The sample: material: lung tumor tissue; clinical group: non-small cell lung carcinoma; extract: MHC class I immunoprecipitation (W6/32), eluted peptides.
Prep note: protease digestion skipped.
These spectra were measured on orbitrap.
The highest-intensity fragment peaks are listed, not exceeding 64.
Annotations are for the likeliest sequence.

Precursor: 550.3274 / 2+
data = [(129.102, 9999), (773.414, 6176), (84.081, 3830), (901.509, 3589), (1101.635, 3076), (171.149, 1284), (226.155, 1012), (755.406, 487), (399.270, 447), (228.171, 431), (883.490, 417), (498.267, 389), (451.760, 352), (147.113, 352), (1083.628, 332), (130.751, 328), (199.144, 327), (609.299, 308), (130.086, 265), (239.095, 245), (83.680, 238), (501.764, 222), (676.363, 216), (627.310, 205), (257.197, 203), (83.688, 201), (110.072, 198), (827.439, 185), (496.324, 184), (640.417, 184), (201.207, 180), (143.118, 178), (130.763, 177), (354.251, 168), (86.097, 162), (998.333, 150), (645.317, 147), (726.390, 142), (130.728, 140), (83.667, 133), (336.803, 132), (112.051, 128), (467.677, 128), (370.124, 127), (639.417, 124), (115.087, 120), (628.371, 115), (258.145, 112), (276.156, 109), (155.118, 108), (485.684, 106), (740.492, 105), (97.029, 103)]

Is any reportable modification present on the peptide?
No modification to report.

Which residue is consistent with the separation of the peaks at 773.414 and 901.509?
Here the gap is 128.095, a match for lysine (K) with its residue mass of 128.095.

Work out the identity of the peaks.
y1 147.113, y2 276.156, y6 676.363, y7 773.414, y8 901.509, b2 199.144, y1-H2O 129.102, y1-NH3 130.086, y2-H2O 258.145, y7-H2O 755.406, a2 171.149, int. PGNTK 498.267, int. PGNTKE 627.310, immonium K-NH3 84.081

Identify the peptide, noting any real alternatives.
  VVKPGNTKEK: confident, 99%

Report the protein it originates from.
F-box only protein 34 (FBXO34, Q9NWN3), residues 110 to 119.

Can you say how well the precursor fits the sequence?
The error is +0.5 ppm, given a calculated m/z of 550.3271.

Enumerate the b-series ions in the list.
b2.

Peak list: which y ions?
y1, y2, y6, y7 and y8.